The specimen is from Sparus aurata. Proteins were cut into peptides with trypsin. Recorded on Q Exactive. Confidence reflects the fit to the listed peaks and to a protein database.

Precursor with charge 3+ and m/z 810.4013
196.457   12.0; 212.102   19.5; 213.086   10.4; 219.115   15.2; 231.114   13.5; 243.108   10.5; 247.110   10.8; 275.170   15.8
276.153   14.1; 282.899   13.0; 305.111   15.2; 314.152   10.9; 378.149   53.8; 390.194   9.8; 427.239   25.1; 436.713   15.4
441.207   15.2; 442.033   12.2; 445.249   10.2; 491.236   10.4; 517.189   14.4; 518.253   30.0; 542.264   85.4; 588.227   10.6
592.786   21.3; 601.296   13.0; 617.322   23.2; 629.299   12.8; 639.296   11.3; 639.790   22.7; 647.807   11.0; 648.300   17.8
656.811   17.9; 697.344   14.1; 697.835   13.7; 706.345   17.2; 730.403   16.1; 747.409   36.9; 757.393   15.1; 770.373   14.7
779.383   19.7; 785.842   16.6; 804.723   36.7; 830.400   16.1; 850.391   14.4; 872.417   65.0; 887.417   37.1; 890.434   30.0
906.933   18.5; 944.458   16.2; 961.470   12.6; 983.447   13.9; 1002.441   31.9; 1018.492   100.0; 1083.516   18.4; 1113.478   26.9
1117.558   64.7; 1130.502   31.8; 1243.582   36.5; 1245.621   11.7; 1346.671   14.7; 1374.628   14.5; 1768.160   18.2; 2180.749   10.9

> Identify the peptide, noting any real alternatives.
RAAQN[+0.9840]SKDPNTQVGAC[+57.0215]IVNQEK
Match probability: 98%

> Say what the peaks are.
internal PN	212.10
internal DP	213.09
internal NQ	243.11
y2	276.15
b4	427.24
b8++	436.71
internal PNTQ	441.21
y4	518.25
b5	542.26
b11++	592.79
y5	617.32
b6	629.30
b12-H2O++	647.81
b12-NH3++	648.30
b12++	656.81
b13-H2O++	697.34
b13-NH3++	697.84
b13++	706.35
y6	730.40
b7	757.39
b15++	770.37
y14++	779.38
p-NH3+++	804.72
b16++	850.39
b8	872.42
y7	890.43
b17++	906.93
y17++	944.46
y8	961.47
y9	1018.49
b10	1083.52
y10	1117.56
y11	1245.62
y12	1346.67

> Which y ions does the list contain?
y2, y4, y5, y6, y7, y8, y9, y10, y11, y12, y14 and y17.

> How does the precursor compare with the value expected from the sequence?
Expected m/z 810.3994; deviation +2.3 ppm.

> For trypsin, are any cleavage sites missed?
2 missed, following R1 and K7.

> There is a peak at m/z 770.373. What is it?
Identity of m/z 770.373: b15++ - the first 15 residues (RAAQNSKDPNTQVGA), charge 2+.